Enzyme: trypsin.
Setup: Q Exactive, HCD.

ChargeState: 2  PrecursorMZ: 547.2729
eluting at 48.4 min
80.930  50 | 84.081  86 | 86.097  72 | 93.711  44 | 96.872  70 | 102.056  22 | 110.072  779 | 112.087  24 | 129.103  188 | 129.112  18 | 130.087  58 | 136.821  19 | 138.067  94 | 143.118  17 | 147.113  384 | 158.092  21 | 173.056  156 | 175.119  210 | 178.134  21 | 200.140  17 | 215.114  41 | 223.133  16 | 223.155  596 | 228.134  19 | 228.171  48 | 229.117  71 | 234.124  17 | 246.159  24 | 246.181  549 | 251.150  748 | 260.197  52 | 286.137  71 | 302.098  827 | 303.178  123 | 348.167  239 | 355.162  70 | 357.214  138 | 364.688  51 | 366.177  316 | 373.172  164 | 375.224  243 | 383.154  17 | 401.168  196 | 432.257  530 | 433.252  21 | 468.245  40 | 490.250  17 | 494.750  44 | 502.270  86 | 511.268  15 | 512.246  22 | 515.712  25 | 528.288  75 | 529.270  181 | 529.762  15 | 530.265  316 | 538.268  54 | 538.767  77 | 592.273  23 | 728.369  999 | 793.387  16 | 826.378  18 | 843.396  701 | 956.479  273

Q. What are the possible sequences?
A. HLDPEQQAR
ID confidence: firm, 99%
Could also be: -

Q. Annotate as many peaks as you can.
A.
175.119,y1
246.159,y2
502.270,y4
728.369,y6
364.688,y6++
843.396,y7
956.479,y8
251.150,b2
366.177,b3
592.273,b5
158.092,y1-NH3
348.167,b3-H2O
223.155,a2
538.268,p-H2O++
229.117,int(LD)
355.162,int(PEQ)
86.097,Imm-L/I
102.056,Imm-E
110.072,Imm-H
112.087,Imm-R-NH3
129.112,Imm-R

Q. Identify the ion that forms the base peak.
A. At m/z 728.369: y6, corresponding to the last 6 residues (PEQQAR), charge 1+.

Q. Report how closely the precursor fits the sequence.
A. Theoretical m/z 547.2729; mass error 0.0 ppm.

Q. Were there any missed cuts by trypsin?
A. None present.

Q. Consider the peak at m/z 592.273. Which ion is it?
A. m/z 592.273 is assigned as b5, that is, the first 5 residues (HLDPE), charge 1+.